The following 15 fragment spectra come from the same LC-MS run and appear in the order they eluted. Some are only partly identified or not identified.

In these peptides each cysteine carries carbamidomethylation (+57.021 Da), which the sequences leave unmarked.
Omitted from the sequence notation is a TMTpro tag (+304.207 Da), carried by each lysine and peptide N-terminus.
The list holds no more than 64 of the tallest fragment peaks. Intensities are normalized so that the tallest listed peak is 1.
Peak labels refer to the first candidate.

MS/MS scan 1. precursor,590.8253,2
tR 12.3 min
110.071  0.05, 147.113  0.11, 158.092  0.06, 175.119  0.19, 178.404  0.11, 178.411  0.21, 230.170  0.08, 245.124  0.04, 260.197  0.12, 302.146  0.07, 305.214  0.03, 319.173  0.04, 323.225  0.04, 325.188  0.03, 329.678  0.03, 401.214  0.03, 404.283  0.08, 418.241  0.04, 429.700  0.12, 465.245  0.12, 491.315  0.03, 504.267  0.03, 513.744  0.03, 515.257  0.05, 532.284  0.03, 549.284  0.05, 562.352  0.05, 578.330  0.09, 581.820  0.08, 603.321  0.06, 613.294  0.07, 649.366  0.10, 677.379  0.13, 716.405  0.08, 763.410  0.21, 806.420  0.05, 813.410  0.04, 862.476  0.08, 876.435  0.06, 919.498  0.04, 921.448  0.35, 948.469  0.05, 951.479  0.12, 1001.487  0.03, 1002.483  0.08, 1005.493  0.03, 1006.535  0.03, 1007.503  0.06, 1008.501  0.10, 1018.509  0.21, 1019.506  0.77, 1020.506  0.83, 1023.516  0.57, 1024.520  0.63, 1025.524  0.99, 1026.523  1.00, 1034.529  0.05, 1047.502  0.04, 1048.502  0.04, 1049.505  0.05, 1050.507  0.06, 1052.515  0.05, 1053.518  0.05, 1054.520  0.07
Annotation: b4 at 763.410; y1 at 175.119; b1 at 465.245; b3 at 649.366; b2 at 578.330; precursor-H2O(2+) at 581.820; y7 at 716.405; b5 at 862.476; y3-NH3 at 302.146; y6 at 603.321; y1-NH3 at 158.092; y5-NH3 at 515.257; b6 at 919.498; y4 at 418.241; y2-NH3 at 245.124; y3 at 319.173; b7 at 1006.535; cleaved tag at 305.214; y4-NH3 at 401.214; y5 at 532.284
ID: CIANVGSR (0.99)
Mods: only the fixed ones
Chemical formula: C42[13C]7H86N14[15N]2O15S
Precursor error: +0.5 ppm

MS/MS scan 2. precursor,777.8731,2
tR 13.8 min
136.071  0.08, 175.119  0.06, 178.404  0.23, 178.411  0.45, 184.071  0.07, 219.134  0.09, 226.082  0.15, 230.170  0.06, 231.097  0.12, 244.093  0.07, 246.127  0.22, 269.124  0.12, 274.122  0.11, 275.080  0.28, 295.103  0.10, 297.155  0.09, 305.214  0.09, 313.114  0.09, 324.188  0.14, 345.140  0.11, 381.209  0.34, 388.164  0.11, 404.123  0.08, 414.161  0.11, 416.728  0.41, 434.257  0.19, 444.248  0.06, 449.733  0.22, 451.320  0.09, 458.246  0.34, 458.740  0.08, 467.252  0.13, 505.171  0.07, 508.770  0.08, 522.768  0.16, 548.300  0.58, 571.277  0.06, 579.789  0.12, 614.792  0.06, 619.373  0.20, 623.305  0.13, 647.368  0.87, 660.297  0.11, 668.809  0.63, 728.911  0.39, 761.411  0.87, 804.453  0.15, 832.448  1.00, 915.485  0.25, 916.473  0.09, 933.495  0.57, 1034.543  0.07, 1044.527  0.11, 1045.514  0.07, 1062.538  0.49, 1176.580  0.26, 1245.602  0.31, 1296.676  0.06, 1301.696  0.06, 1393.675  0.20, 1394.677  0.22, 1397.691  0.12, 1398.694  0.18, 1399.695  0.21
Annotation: b5 at 832.448; b3 at 647.368; b4 at 761.411; b2 at 548.300; b6 at 933.495; b7 at 1062.538; int(NC) at 275.080; b8 at 1176.580; b6-H2O at 915.485; int(CI-CO) at 246.127; a3 at 619.373; b1 at 434.257; a5 at 804.453; int(EN-H2O) at 226.082; int(TE) at 231.097; b7-H2O at 1044.527; int(NCI) at 388.164; int(TEN) at 345.140; int(CI) at 274.122; b6-NH3 at 916.473; cleaved tag at 305.214; y2 at 219.134; int(ENC) at 404.123; int(TENC) at 505.171; int(EN) at 244.093; b7-NH3 at 1045.514; a7 at 1034.543
ID: ENVNATENCIS (0.99)
Mods: only the fixed ones
Chemical formula: C56[13C]7H104N16[15N]2O25S
Precursor error: +0.0 ppm

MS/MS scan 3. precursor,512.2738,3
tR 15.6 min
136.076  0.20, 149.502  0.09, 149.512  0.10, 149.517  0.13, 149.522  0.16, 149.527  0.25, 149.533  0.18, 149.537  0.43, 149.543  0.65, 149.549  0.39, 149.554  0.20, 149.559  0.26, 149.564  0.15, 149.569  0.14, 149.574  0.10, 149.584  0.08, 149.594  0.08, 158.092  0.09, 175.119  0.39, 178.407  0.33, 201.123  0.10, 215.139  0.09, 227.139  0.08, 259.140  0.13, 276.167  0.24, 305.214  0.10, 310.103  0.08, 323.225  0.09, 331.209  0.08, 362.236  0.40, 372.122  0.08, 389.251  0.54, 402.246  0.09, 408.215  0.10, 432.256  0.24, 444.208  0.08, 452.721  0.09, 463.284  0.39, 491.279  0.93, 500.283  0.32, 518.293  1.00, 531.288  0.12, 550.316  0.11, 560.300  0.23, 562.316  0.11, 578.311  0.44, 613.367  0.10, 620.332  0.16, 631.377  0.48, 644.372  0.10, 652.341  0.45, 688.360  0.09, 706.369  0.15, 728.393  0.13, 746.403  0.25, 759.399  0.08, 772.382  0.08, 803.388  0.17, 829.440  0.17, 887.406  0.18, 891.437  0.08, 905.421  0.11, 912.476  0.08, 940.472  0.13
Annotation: y4 at 518.293; b2 at 491.279; y3 at 389.251; y5 at 631.377; b3 at 578.311; b1 at 362.236; y1 at 175.119; a2 at 463.284; y4-H2O at 500.283; y6 at 746.403; y2 at 276.167; b3-H2O at 560.300; b6-NH3 at 887.406; y7 at 829.440; b4 at 706.369; y8-NH3 at 940.472; y2-NH3 at 259.140; y6-H2O at 728.393; a3 at 550.316; y5-H2O at 613.367; cleaved tag at 305.214; y1-NH3 at 158.092; int(IT) at 215.139; b4-H2O at 688.360; b5-NH3 at 772.382
ID: GESQT(-h2o)DIEITR (0.75); else GESQTD(-h2o)IEITR (0.10)
These differ only in where the modification sits.

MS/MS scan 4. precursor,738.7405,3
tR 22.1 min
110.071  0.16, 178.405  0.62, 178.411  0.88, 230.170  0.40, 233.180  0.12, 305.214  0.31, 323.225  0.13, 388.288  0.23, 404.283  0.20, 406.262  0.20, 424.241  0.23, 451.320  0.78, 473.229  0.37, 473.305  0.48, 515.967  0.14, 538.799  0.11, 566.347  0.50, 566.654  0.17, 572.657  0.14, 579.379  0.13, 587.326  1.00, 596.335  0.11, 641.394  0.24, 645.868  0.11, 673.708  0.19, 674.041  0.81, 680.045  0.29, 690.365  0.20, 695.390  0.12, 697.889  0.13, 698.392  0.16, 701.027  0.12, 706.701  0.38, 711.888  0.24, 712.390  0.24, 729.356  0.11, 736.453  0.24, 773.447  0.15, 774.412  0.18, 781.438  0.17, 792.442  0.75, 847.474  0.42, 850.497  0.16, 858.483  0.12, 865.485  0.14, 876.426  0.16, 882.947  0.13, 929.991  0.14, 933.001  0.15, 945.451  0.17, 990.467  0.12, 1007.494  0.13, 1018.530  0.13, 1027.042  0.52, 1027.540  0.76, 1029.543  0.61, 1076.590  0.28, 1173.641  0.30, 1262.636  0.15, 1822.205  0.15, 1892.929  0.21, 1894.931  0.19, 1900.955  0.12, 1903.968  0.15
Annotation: y1 at 451.320; y4 at 792.442; y2 at 566.347; cleaved tag at 305.214; b6(2+) isotope at 712.390; b6(2+) at 711.888; b1 at 406.262; b4 at 876.426; b5 at 990.467; y3 at 695.390; b3 at 729.356
ID: TYCFNKPEDK (0.99)
Mods: only the fixed ones
Chemical formula: C81[13C]21H159N17[15N]6O28S
Precursor error: +1.1 ppm

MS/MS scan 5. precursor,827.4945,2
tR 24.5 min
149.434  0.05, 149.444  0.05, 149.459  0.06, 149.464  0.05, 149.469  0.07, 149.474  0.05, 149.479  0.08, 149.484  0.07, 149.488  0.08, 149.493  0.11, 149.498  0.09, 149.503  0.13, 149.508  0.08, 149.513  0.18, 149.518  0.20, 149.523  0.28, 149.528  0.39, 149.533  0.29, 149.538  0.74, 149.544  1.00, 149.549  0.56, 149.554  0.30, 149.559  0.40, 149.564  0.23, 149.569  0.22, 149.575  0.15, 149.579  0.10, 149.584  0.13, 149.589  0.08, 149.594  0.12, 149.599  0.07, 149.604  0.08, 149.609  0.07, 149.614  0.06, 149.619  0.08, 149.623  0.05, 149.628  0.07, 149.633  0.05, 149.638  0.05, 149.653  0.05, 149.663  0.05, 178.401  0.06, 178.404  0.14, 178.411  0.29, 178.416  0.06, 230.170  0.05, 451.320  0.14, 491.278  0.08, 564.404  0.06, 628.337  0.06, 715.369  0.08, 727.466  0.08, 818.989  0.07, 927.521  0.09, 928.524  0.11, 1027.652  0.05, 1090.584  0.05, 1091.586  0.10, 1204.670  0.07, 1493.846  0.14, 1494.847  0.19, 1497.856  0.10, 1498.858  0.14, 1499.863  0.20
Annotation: y1 at 451.320; b6 at 927.521; b2 at 491.278; y3 at 727.466; b4 at 715.369; y2 at 564.404; b3 at 628.337; b7 at 1090.584
ID: GEHSIVYLK (0.85)
Mods: only the fixed ones
Chemical formula: C64[13C]14H126N14[15N]4O20
Precursor error: -0.1 ppm

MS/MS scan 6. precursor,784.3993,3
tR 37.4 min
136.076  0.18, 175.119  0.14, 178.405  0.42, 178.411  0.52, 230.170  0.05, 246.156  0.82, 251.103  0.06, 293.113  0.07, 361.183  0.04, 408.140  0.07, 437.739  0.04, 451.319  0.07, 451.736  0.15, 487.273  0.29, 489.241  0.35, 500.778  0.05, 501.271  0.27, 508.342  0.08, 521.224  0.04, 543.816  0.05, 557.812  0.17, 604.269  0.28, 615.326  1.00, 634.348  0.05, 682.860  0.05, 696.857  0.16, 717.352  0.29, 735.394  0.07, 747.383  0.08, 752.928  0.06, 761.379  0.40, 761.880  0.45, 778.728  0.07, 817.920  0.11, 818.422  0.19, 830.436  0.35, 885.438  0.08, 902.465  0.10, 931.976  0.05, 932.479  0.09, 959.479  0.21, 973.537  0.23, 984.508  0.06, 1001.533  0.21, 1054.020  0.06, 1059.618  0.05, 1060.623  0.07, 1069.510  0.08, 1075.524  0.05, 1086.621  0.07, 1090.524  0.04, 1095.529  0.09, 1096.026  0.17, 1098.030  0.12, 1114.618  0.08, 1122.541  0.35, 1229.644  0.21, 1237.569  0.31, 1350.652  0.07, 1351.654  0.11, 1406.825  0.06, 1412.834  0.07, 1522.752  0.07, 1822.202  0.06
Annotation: b9(2+) at 615.326; y2 at 246.156; b11(2+) isotope at 761.880; b11(2+) at 761.379; y7 at 830.436; y4 at 489.241; y9 at 1122.541; y10 at 1237.569; y6 at 717.352; y5 at 604.269; b7(2+) at 501.271; a7 at 973.537; y8 at 959.479; b7 at 1001.533; b9 at 1229.644; b12(2+) isotope at 818.422; Y immonium at 136.076; b8(2+) at 557.812; b10(2+) at 696.857; b6(2+) at 451.736; y1 at 175.119; y11 isotope at 1351.654; b12(2+) at 817.920; b6 at 902.465; b14(2+) isotope at 932.479; b8 at 1114.618; b6-NH3 at 885.438; precursor-NH3(3+) at 778.728; a8 at 1086.621; y11 at 1350.652; int(DYE) at 408.140; int(YE) at 293.113; b7-NH3 at 984.508; b14(2+) at 931.976; y3 at 361.183; int(IDYE) at 521.224
ID: RAED(-h2o)GSVIDYELIDQDAR (0.40); else RAEDGS(-h2o)VIDYELIDQDAR (0.25); else RAE(-h2o)DGSVIDYELIDQDAR (0.20)
These differ only in where the modification sits.

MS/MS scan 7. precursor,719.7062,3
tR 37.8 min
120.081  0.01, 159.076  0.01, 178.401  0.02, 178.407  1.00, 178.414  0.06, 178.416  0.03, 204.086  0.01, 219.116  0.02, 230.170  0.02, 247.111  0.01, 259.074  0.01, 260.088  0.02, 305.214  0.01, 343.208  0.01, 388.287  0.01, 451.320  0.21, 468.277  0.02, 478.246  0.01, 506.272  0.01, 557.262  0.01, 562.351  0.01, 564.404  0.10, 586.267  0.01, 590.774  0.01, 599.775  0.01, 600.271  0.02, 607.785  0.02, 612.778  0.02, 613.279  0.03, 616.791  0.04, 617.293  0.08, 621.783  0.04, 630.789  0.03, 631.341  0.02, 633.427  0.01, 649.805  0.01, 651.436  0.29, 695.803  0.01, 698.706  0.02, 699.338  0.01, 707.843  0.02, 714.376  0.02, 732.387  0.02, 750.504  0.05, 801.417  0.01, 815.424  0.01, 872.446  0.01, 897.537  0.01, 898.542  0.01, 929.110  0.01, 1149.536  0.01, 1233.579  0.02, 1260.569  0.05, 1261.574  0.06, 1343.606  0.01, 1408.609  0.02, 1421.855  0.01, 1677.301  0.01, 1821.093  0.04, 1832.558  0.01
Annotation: y3 at 651.436; y1 at 451.320; y2 at 564.404; b9 isotope at 1261.574; b9 at 1260.569; y4 at 750.504; b1 at 468.277; b3 at 732.387; b2 at 631.341; b3-H2O at 714.376; int(SGD) at 260.088; cleaved tag at 305.214; b10-CH4SO at 1343.606; b8 at 1149.536; b5-H2O at 872.446; y5 at 897.537; y3-H2O at 633.427; b4-H2O at 801.417
ID: YYTSASGDE(-h2o)M(ox)VSLK (0.65); else YYTS(-h2o)ASGDEM(ox)VSLK (0.10); else YYTSASGD(-h2o)EM(ox)VSLK (0.05)
These differ only in where the modification sits.

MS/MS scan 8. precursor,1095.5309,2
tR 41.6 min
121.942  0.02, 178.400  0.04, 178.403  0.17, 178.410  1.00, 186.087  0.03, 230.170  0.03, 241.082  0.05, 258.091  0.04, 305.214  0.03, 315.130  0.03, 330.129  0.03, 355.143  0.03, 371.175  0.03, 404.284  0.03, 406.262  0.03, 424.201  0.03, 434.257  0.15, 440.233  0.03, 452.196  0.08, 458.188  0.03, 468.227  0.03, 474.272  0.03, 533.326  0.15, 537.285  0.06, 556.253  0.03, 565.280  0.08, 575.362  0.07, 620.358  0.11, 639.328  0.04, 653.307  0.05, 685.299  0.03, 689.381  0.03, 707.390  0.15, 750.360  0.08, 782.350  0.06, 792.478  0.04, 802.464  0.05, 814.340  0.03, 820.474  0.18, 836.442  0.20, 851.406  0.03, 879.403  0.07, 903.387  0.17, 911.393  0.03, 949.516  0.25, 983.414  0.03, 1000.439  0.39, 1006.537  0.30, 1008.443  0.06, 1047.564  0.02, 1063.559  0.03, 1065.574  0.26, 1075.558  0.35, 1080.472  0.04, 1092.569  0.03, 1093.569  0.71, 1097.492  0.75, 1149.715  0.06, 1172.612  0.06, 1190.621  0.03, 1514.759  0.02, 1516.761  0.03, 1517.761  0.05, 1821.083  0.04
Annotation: y10 at 1097.492; b8 at 1093.569; y9 at 1000.439; b8-H2O at 1075.558; b7 at 1006.537; a8 at 1065.574; b6 at 949.516; b5 at 820.474; y8 at 903.387; b2 at 533.326; b1 at 434.257; b4 at 707.390; b3 at 620.358; int(PPPC) at 452.196; int(PPPCL) at 565.280; b9-H2O at 1172.612; int(PPCLGQ) at 653.307; b5-H2O at 802.464; a5 at 792.478; int(PC) at 258.091; y10-NH3 at 1080.472; int(PPC) at 355.143; int(PCLGQE) at 685.299; b4-H2O at 689.381; int(PCL) at 371.175; y3-H2O at 330.129; int(GQE) at 315.130; y4-H2O at 458.188; int(PPCL) at 468.227; int(GQ) at 186.087; cleaved tag at 305.214; a1 at 406.262; int(PCLGQ) at 556.253; y9-NH3 at 983.414; b9 at 1190.621
ID: EVSSLEGSPPPCLGQEEA (0.99)
Mods: only the fixed ones
Chemical formula: C86[13C]7H149N21[15N]2O35S
Precursor error: -0.5 ppm

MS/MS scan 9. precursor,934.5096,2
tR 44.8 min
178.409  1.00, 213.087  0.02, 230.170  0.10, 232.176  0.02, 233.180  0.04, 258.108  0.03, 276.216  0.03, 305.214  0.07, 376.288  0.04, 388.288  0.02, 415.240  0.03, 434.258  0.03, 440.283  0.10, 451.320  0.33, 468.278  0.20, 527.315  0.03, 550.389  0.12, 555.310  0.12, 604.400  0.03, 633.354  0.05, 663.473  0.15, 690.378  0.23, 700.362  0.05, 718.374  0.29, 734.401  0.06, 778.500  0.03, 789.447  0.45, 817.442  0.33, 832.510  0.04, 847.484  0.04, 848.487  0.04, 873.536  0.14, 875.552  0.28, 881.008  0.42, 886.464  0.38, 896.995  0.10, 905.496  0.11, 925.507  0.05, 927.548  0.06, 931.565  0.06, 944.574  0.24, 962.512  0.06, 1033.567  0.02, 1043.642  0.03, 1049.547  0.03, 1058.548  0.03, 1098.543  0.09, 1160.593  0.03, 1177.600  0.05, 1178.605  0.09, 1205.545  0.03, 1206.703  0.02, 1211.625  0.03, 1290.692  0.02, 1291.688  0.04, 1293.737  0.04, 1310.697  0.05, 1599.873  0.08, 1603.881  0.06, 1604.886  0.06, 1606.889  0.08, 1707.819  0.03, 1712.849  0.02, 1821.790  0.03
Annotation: a4 at 789.447; b4 at 817.442; y1 at 451.320; b3 at 718.374; a3 at 690.378; b1 at 468.278; y3 at 663.473; y5-H2O at 873.536; y2 at 550.389; b2 at 555.310; a1 at 440.283; cleaved tag at 305.214; b3-H2O at 700.362; precursor-H2O(2+) at 925.507; a2 at 527.315; y4 at 778.500; b7 at 1205.545; y6-H2O at 1033.567
ID: YSYVCP(ox)DLVK (0.75)

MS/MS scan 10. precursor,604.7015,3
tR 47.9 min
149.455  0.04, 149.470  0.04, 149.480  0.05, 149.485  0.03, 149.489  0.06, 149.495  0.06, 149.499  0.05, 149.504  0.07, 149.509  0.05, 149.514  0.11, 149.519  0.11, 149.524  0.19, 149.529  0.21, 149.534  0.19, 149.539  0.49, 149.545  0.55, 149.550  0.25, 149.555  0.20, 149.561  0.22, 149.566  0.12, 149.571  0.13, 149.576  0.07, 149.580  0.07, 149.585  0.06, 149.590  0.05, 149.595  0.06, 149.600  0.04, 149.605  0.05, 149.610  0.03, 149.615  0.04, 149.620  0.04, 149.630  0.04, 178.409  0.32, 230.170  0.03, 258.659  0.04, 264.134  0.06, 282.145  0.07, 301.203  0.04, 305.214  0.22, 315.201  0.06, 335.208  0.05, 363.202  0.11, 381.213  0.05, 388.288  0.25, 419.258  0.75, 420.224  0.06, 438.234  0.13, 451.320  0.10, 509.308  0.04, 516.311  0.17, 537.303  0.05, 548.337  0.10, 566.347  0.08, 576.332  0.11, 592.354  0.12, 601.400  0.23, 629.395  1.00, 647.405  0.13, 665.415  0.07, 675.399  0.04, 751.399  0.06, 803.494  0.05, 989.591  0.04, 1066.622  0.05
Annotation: -
ID: unidentified

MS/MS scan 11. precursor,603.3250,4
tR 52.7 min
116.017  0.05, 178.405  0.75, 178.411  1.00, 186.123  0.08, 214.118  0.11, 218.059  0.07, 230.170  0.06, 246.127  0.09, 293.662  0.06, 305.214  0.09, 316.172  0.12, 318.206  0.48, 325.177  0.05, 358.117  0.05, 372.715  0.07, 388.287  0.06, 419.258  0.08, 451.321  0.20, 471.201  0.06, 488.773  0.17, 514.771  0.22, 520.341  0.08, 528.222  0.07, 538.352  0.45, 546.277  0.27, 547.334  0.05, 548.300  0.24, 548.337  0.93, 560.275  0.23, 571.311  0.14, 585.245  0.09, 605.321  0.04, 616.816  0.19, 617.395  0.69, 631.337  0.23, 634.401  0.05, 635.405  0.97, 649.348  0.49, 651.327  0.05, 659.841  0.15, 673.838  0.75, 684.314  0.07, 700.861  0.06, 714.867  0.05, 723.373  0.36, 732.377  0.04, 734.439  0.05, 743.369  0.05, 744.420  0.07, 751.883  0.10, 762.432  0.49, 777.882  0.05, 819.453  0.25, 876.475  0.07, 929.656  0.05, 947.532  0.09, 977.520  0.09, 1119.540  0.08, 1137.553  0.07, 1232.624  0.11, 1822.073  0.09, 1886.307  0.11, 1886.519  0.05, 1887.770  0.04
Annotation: -
ID: no reliable match

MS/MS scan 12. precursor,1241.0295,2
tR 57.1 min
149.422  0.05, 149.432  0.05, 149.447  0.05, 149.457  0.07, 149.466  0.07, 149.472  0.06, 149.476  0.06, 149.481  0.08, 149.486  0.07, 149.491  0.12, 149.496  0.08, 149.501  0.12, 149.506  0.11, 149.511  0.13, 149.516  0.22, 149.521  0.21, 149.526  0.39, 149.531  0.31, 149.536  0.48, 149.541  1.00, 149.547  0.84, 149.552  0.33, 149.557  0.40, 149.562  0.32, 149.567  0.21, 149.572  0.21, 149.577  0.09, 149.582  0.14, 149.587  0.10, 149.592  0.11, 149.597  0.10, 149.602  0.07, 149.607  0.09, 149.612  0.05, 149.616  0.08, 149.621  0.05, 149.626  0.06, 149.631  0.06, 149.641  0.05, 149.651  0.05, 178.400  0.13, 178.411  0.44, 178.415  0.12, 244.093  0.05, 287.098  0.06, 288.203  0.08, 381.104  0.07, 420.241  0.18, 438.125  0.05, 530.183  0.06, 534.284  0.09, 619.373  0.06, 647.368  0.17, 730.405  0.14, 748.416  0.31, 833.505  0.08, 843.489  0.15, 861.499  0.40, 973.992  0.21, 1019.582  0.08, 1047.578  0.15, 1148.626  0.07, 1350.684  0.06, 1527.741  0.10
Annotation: b5 at 861.499; b4 at 748.416; b1 at 420.241; b3 at 647.368; b6 at 1047.578; b5-H2O at 843.489; b4-H2O at 730.405; b2 at 534.284; a6 at 1019.582; a5 at 833.505; b7 at 1148.626; y3 at 287.098; a3 at 619.373; y6 at 530.183; b9 at 1350.684
ID: DNLTLWTSDQQDDDGGEGN(-nh3)N (0.30); else DNLTLWTSDQQDDDGGEGNN(-nh3) (0.30); else DNLTLWTSDQ(-nh3)QDDDGGEGNN (0.05); else DNLTLWTSDQQ(-nh3)DDDGGEGNN (0.05)
These differ only in where the modification sits.

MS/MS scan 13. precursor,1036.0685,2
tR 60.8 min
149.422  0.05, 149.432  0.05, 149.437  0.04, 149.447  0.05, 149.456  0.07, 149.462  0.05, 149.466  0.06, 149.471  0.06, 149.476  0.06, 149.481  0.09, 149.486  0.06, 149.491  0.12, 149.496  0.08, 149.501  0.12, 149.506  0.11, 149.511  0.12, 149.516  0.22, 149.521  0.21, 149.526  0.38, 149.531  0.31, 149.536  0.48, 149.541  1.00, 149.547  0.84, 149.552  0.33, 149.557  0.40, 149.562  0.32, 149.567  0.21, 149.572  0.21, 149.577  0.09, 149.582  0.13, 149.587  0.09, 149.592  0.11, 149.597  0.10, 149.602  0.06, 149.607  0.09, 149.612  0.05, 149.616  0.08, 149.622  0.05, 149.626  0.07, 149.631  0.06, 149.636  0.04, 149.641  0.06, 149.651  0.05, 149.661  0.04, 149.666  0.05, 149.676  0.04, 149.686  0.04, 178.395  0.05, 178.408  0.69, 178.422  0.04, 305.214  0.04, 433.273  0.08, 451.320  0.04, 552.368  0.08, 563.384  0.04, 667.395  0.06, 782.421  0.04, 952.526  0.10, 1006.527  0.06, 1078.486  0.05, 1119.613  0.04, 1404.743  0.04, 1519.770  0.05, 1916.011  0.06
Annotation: y6 at 952.526; y2 at 552.368; b1 at 433.273; b5 at 1006.527; y3 at 667.395; b10 at 1519.770; cleaved tag at 305.214; y1 at 451.320; b6 at 1119.613; b9 at 1404.743; y4 at 782.421
ID: QIW(diox)QNLGLDDTK (0.40)

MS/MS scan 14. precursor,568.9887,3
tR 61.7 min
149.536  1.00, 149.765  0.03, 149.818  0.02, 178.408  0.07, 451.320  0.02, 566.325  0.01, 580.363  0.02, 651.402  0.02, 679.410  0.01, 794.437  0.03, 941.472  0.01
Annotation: b5 at 794.437; y1 at 451.320; y2 at 580.363; y3 at 651.402; b4 at 679.410; b3 at 566.325; b6 at 941.472
ID: FGGLDM(ox)LAEK (0.90)
Mods: oxidation on M6
Chemical formula: C64[13C]14H127N13[15N]4O22S
Precursor error: +1.7 ppm

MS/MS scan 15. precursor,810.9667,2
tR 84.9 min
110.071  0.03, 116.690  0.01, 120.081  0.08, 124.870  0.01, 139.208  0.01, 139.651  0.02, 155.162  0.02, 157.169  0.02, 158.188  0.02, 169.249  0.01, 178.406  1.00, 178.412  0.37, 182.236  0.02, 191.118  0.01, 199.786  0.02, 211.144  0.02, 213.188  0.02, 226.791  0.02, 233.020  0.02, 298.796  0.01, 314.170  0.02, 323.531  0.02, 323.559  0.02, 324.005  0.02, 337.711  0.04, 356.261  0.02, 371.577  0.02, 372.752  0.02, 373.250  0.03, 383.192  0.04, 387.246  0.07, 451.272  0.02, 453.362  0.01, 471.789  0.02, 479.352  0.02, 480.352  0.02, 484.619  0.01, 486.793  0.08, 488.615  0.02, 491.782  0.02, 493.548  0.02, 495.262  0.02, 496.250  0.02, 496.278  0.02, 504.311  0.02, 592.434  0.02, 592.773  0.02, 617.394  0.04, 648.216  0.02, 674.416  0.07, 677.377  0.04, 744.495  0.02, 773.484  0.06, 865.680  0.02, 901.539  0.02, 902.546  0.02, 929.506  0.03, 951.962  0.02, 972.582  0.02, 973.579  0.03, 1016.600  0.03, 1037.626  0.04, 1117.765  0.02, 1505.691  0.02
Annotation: F immonium at 120.081; b4 at 674.416; b5 at 773.484; b3 at 617.394; y9-H2O at 929.506; b6 isotope at 902.546; b2 at 504.311; b7 at 972.582; b6 at 901.539
ID: AQLGVQAFADALL (0.80)

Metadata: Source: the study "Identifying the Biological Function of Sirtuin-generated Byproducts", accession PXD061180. This sample is of Homo sapiens origin. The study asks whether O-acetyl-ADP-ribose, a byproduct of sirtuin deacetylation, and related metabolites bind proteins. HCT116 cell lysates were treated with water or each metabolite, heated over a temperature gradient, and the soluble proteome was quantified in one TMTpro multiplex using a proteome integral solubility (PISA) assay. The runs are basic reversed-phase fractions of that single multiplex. The sample: strain: HCT116; material: cell lysate; extract: soluble fraction after 48-58 °C heat gradient; multiplexed treatments: water control, O-acetyl-ADP-ribose, ADP-ribose, nicotinamide, NAD, AMP (1 mM each). Digestion of the proteins employed trypsin. Recorded with HCD fragmentation (instrument: Orbitrap Fusion Lumos).